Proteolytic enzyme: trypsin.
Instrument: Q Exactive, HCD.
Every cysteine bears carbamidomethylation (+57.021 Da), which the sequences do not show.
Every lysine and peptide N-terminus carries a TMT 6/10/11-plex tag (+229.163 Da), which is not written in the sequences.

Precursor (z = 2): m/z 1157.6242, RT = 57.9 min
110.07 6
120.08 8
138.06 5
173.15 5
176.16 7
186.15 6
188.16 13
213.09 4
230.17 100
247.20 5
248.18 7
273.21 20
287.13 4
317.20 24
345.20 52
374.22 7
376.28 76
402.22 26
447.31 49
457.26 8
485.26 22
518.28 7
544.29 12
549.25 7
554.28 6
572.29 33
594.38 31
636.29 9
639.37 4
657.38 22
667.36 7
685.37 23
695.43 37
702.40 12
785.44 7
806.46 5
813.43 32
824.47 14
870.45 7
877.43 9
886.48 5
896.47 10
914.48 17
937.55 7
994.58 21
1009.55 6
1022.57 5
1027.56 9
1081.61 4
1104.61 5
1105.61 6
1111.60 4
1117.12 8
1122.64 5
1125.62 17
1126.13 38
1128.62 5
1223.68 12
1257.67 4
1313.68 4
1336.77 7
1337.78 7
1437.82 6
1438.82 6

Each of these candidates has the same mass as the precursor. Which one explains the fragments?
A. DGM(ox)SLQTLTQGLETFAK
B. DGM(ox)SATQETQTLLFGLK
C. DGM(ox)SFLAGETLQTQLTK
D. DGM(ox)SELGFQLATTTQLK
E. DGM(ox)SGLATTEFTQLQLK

Candidate A. Matched fragment ions of the b and y series: 16 for A, 5 for B, 5 for C, 5 for D and 8 for E.

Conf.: 0.99
Interpreted peaks: 120.08: immonium F | 230.17: cleaved tag | 287.13: internal TQG | 317.20: a1 | 345.20: b1 | 374.22: a2 | 376.28: y1 | 402.22: b2 | 447.31: y2 | 485.26: b3-CH4SO | 549.25: b3 | 572.29: b4-CH4SO | 594.38: y3 | 636.29: b4 | 685.37: b5-CH4SO | 695.43: y4 | 806.46: y5-H2O | 813.43: b6-CH4SO | 824.47: y5 | 877.43: b6 | 914.48: b7-CH4SO | 937.55: y6 | 994.58: y7 | 1027.56: b8-CH4SO | 1105.61: y8-NH3 | 1122.64: y8 | 1125.62: precursor-CH4SO++ | 1126.13: precursor-CH4SO++ isotope | 1128.62: b9-CH4SO | 1223.68: y9 | 1336.77: y10 | 1337.78: y10 isotope | 1437.82: y11 | 1438.82: y11 isotope